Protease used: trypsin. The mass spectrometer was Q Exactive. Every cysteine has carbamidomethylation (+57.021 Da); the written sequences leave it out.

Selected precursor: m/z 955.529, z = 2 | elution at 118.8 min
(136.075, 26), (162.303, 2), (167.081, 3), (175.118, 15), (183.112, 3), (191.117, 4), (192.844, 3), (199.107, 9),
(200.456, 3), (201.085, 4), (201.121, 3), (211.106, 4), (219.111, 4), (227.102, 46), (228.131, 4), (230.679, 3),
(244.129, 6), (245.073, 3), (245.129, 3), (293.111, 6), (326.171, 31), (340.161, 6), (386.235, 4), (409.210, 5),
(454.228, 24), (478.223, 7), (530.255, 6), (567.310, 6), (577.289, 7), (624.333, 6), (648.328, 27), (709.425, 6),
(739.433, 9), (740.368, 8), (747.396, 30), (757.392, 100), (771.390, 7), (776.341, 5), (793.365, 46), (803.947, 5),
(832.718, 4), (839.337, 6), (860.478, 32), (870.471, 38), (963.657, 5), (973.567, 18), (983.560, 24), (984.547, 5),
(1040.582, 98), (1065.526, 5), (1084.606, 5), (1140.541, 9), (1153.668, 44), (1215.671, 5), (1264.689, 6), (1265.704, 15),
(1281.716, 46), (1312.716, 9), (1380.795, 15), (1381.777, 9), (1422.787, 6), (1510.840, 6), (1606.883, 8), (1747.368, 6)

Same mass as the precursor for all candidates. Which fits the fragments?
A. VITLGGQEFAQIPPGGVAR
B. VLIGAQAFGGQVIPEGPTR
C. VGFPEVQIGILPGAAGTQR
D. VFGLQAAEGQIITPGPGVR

C. Matched fragment ions of the b and y series: 1 for A, 1 for B, 11 for C and 4 for D.

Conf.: near certain
Peak assignments:
* 175.118 = y1
* 983.560 = y10
* 1281.716 = y13
* 1380.795 = y14
* 1606.883 = y16
* 803.947 = y16^2
* 530.255 = b5
* 757.392 = b7
* 870.471 = b8
* 1040.582 = b10
* 1153.668 = b11
* 1264.689 = y13-17
* 740.368 = b7-17
* 199.107 = PE-28 internal
* 227.102 = PE internal
* 245.129 = FP internal
* 326.171 = PEV internal
* 454.228 = PEVQ internal
* 567.310 = PEVQI internal
* 624.333 = PEVQIG internal